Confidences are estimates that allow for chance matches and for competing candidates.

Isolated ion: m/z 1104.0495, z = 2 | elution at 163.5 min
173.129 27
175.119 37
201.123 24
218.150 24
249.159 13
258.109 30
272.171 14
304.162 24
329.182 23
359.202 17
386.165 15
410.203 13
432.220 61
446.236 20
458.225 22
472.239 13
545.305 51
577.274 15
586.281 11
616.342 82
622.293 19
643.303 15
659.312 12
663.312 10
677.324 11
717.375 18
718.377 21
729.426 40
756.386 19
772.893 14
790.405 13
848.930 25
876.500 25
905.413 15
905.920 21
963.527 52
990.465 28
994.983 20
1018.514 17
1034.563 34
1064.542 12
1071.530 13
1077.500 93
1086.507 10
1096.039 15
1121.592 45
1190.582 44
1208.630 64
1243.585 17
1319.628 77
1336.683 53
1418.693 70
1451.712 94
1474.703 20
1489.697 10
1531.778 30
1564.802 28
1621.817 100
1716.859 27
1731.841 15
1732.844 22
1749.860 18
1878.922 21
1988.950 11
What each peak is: a2 173.129, y1 175.119, b2 201.123, int. QE 258.109, y2 304.162, b3 329.182, int. QEQ 386.165, y3 432.220, b4 458.225, y4 545.305, b5 586.281, y5 616.342, b6 643.303, y6 729.426, b7 756.386, y7 876.500, y8 963.527, y18-H2O^2 994.983, y9 1034.563, b10 1086.507, y10 1121.592, y11 1208.630, y12 1336.683, y13 1451.712, y14 1564.802, y15 1621.817, y16-NH3 1732.844, y17 1878.922
Likeliest peptide: SLQEQGLDQSSASFLALQER
Probability: 0.99
Modifications: none
Molecular formula: C93H151N27O35
Theoretical neutral mass: 2206.0866 Da
Intensity explained: 56%
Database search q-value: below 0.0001
Source protein: Pericentrin-like protein, isoform F (Plp, Q400N2)
Precursor neutral mass: 2206.084 Da

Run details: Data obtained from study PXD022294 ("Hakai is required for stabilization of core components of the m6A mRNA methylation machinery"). The material is from Drosophila melanogaster. The protease used was trypsin. Spectra were recorded on Q Exactive Plus using HCD fragmentation.